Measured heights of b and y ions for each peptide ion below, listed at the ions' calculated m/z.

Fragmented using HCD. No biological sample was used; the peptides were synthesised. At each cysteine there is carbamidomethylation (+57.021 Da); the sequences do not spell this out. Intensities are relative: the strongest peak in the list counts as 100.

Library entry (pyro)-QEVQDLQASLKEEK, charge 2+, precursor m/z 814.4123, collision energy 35
```
(147.1128,36) y1+
(241.0819,23) b2+
(276.1554,32) y2+
(340.1503,70) b3+
(405.1980,33) y3+
(468.2089,42) b4+
(523.2980,7) y9++
(533.2930,64) y4+
(583.2358,100) b5+
(646.3770,31) y5+
(694.3750,7) y12++
(696.3199,16) b6+
(733.4091,51) y6+
(804.4462,89) y7+
(895.4156,9) b8+
(932.5048,49) y8+
(1045.5887,40) y9+
(1160.6157,48) y10+
(1288.6743,13) y11+
```

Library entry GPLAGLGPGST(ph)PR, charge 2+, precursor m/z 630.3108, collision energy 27
```
(155.0815,23) b2+
(175.1190,4) y1+
(268.1656,32) b3+
(272.1717,73) y2+
(339.2027,27) b4+
(396.2242,18) b5+
(453.1857,2) y3+
(461.2131,2) y9++
(496.7317,7) y10++
(509.3082,40) b6+
(540.2178,3) y4+
(553.2737,4) y11++
(566.3297,18) b7+
(597.2392,10) y5+
(601.8001,10) y12++
(694.2920,57) y6+
(751.3134,100) y7+
(864.3975,22) y8+
(921.4189,86) y9+
(992.4561,47) y10+
(1105.5402,9) y11+
```

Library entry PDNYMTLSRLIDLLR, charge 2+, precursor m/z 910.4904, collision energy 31
```
(175.1190,27) y1+
(213.0870,2) b2+
(288.2030,2) y2+
(327.1299,7) b3+
(401.2871,94) y3+
(490.1932,6) b4+
(516.3140,4) y4+
(600.3771,1) y10++
(621.2337,1) b5+
(710.3505,7) b12++
(742.4822,5) y6+
(804.4505,100) y13++
(861.9640,2) y14++
(985.6153,1) y8+
(1191.5826,1) b10+
(1304.6667,2) b11+
(1419.6937,46) b12+
(1532.7777,1) b13+
(1645.8618,6) b14+
```

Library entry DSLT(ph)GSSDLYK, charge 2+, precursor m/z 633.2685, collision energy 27
```
(147.1128,29) y1+
(203.0663,34) b2+
(310.1761,30) y2+
(423.2602,22) y3+
(532.2390,25) y9++
(625.3192,21) y5+
(712.3512,37) y6+
(769.3727,100) y7+
(950.3867,47) y8+
```

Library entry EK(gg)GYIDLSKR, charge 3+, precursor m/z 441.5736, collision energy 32
```
(175.1190,19) y1+
(195.6266,3) y3++
(252.1686,24) y4++
(303.2139,10) y2+
(309.6821,11) y5++
(366.2242,10) y6++
(372.1878,4) b2+
(390.2459,72) y3+
(429.2092,1) b3+
(447.7558,3) y7++
(476.2665,23) y8++
(503.3300,51) y4+
(592.2725,4) b4+
(597.3355,1) y9++
(618.3569,100) y5+
(705.3566,1) b5+
(731.4410,21) y6+
(820.3835,2) b6+
(894.5043,2) y7+
(951.5258,8) y8+
```

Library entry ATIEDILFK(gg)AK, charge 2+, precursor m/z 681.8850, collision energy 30
```
(147.1128,36) y1+
(173.0921,19) b2+
(218.1499,17) y2+
(415.2187,11) b4+
(460.2878,32) y3+
(530.2457,15) b5+
(595.8426,8) y9++
(607.3562,79) y4+
(643.3297,15) b6+
(646.3665,5) y10++
(720.4403,80) y5+
(756.4138,6) b7+
(833.5244,38) y6+
(948.5513,88) y7+
(1077.5939,100) y8+
(1190.6780,28) y9+
```

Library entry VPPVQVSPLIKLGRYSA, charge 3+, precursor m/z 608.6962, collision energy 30
```
(197.1284,51) b2+
(294.1812,5) b3+
(397.7296,10) y7++
(454.2716,3) y8++
(521.3082,3) b5+
(553.2729,18) y5+
(559.3400,8) y10++
(602.8561,8) y11++
(652.3903,5) y12++
(666.3569,23) y6+
(707.4086,5) b7+
(716.4196,18) y13++
(765.9537,10) y14++
(794.4519,13) y7+
(814.4802,100) y15++
(863.0065,8) y16++
(907.5359,3) y8+
(1117.6729,10) y10+
(1204.7048,8) y11+
(1303.7732,5) y12+
```

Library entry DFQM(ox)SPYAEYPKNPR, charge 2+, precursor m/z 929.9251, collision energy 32
```
(175.1190,6) y1+
(263.1026,4) b2+
(272.1717,26) y2+
(386.2146,11) y3+
(487.7563,4) y8++
(514.3096,3) y4+
(538.1966,9) b4+
(569.2880,5) y9++
(611.3624,58) y5+
(617.8144,26) y10++
(625.2286,8) b5+
(661.3304,18) y11++
(722.2814,2) b6+
(774.4257,37) y6+
(903.4683,25) y7+
(956.3818,1) b8+
(974.5054,25) y8+
(1137.5687,13) y9+
(1234.6215,100) y10+
(1321.6536,42) y11+
```

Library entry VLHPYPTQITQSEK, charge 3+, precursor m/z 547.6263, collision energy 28
```
(147.1128,10) y1+
(213.1598,5) b2+
(276.1554,3) y2+
(296.6505,8) y5++
(305.6710,5) b5++
(350.2187,35) b3+
(353.1925,8) y6++
(354.1974,9) b6++
(363.1874,17) y3+
(404.7213,14) b7++
(417.2218,2) y7++
(447.2714,1) b4+
(468.7505,9) b8++
(491.2460,18) y4+
(516.2720,8) y9++
(525.2925,4) b9++
(575.8164,2) b10++
(592.2937,100) y5+
(610.3348,62) b5+
(646.3301,1) y11++
(705.3777,87) y6+
(707.3875,4) b6+
(808.4352,14) b7+
(833.4363,25) y7+
(934.4840,5) y8+
(936.4938,32) b8+
(1031.5367,2) y9+
(1049.5779,4) b9+
```

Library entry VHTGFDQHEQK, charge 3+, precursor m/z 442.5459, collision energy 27
```
(147.1128,12) y1+
(237.1346,68) b2+
(271.1401,7) y4++
(271.6397,2) b5++
(275.1714,12) y2+
(329.1532,2) b6++
(335.1694,16) y5++
(338.1823,8) b3+
(392.6828,2) y6++
(393.1825,2) b7++
(395.2037,1) b4+
(404.2140,7) y3+
(461.7119,4) b8++
(466.2170,9) y7++
(494.7278,21) y8++
(526.2332,8) b9++
(541.2729,13) y4+
(542.2722,6) b5+
(545.2516,100) y9++
(590.2625,6) b10++
(613.7811,15) y10++
(657.2991,14) b6+
(669.3315,5) y5+
(784.3584,10) y6+
(785.3577,8) b7+
(931.4268,3) y7+
(988.4483,3) y8+
```